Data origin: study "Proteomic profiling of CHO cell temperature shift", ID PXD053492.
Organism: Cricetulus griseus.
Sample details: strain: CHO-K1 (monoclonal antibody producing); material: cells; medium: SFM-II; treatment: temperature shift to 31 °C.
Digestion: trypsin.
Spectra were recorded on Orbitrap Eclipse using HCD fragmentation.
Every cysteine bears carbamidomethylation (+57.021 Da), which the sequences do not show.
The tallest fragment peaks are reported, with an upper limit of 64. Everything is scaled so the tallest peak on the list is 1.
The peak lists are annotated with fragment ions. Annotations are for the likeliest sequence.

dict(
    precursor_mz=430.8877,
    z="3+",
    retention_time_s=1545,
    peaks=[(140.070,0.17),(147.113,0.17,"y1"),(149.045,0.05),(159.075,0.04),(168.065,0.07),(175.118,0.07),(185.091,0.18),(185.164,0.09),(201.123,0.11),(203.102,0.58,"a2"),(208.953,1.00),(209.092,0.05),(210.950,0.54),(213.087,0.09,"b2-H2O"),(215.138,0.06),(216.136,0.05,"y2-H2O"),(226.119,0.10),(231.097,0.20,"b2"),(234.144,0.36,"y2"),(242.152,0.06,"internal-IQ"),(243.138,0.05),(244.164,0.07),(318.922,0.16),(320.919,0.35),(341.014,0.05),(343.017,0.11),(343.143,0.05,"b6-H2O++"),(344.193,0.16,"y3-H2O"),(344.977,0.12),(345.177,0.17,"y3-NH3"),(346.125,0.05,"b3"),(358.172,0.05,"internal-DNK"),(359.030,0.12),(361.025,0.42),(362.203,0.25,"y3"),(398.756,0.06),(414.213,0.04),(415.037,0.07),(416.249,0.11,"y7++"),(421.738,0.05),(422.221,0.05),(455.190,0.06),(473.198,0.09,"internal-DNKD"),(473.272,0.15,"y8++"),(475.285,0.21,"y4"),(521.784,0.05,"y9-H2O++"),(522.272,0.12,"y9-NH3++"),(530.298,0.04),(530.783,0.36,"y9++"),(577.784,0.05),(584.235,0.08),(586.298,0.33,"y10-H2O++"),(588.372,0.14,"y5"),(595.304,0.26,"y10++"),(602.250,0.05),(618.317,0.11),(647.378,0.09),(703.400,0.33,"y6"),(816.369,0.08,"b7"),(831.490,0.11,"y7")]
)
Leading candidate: TEDNKDLIQSK (prob. 99%)
Modified residues: none
Calculated monoisotopic mass: 1289.6463 Da
Precursor mass error: -3.9 ppm
Intensity explained: 49%
Bonds covered: 10 of 10
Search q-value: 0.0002
Cleavage: one end was not made by the enzyme